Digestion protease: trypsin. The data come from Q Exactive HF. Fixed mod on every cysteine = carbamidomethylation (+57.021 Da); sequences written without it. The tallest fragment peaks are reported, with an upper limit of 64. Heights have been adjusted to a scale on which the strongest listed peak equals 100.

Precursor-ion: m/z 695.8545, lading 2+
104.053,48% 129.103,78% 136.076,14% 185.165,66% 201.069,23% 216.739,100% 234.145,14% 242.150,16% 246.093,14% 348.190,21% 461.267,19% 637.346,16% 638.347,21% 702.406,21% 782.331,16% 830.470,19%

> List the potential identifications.
MNDSIQIQINSK (confidence 99%)

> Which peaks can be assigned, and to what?
129.103 -> y1-18; 104.053 -> Imm-M; 702.406 -> y6; 348.190 -> y3; 830.470 -> y7; 461.267 -> y4; 234.145 -> y2; 246.093 -> b2

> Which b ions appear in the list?
b2.

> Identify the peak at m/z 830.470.
At m/z 830.470 the ion is y7, which denotes the last 7 residues (QIQINSK), charge 1+.